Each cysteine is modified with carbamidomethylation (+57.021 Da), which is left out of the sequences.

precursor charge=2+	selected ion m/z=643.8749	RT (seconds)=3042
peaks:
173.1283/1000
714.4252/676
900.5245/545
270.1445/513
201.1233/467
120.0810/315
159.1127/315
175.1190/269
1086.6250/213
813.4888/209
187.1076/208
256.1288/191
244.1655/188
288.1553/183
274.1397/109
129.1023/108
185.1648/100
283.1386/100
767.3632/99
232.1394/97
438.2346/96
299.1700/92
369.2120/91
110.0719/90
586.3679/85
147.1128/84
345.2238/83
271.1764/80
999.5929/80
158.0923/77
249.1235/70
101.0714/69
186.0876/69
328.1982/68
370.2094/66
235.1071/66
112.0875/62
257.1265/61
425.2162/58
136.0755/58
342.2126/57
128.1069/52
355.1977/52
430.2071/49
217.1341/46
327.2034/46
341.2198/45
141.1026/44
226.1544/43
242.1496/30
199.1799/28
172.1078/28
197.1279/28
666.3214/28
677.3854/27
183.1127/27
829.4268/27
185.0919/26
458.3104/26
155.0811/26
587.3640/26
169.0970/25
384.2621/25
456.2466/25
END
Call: SISVSVAGGALLGR, 99%
Modifications: none
Molecular formula: C55H99N17O18
Theoretical neutral mass: 1285.7354 Da
Precursor error: -0.1 ppm
Explained intensity: 71%
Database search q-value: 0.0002
Measured neutral mass: 1285.735 Da
Fragment annotation:
m/z 112.0875: immonium R-17
m/z 158.0923: y(1)-17
m/z 159.1127: internal-SV-28
m/z 169.0970: internal-SV-18
m/z 173.1283: a(2)
m/z 175.1190: y(1)
m/z 183.1127: b(2)-18
m/z 186.0876: internal-AGG
m/z 187.1076: internal-SV
m/z 201.1233: b(2)
m/z 232.1394: y(2)
m/z 242.1496: internal-GAL
m/z 256.1288: internal-SVS-18
m/z 257.1265: internal-AGGA
m/z 270.1445: b(3)-18
m/z 274.1397: internal-SVS
m/z 288.1553: b(3)
m/z 299.1700: internal-GGAL
m/z 328.1982: y(3)-17
m/z 345.2238: y(3)
m/z 369.2120: b(4)-18
m/z 456.2466: b(5)-18
m/z 458.3104: y(4)
m/z 586.3679: y(6)
m/z 714.4252: y(8)
m/z 813.4888: y(9)
m/z 900.5245: y(10)
m/z 999.5929: y(11)
m/z 1086.6250: y(12)

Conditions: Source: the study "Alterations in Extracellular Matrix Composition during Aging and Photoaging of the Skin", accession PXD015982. The sample was prepared from Homo sapiens. Cryo-milled skin was extracted step-wise into a cellular fraction (NaCl/CHAPS), a soluble ECM fraction (chaotrope) and an insoluble ECM fraction (CNBr digest). Each fraction was digested by FASP with trypsin and analysed by nanoLC C18 120-min gradient on an LTQ Orbitrap Velos with top-20 CID. Sample details: material: skin, hip. Proteins were digested with trypsin. The mass spectrometer used for acquisition was LTQ Orbitrap Velos.